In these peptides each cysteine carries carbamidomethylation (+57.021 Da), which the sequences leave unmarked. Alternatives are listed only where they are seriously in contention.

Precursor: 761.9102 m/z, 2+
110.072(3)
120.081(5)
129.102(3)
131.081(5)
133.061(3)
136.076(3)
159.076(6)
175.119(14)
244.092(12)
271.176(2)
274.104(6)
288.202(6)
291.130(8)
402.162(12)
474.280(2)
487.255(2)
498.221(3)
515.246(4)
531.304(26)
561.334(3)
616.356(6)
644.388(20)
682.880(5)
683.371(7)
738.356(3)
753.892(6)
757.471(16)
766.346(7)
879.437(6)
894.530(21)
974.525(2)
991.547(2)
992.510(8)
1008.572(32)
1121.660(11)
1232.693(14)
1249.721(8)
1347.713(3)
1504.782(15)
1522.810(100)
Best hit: SADQINHLIGWIR
Chance of being right: 99%
Lower-ranked matches: -
Modified residues: none
Chemical formula: C68H107N21O19
Monoisotopic mass: 1521.8052 Da
Backbone bonds with an ion: 11 of 12
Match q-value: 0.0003
Observed mass: 1521.806 Da
Residues the ladder does not order: S1-A2
Explained peaks: 175.119: y1+; 288.202: y2+; 474.280: y3+; 531.304: y4+; 644.388: y5+; 757.471: y6+; 894.530: y7+; 1008.572: y8+; 1121.660: y9+; 561.334: y9++; 1249.721: y10+; 682.880: y11++; 159.076: b2+; 274.104: b3+; 402.162: b4+; 515.246: b5+; 766.346: b7+; 879.437: b8+; 992.510: b9+; 271.176: y2-NH3+; 991.547: y8-NH3+; 1232.693: y10-NH3+; 1347.713: y11-NH3+; 498.221: b5-NH3+; 131.081: a2+; 738.356: a7+; 1522.810: parent+; 244.092: int(DQ); 110.072: immonium H

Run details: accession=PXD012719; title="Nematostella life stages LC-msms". Sampled organism(s): Nematostella vectensis. Enzyme: trypsin. The instrument in this experiment was Q Exactive. Fragment m/z values are singly charged equivalents where a charge could be assigned, and as recorded otherwise.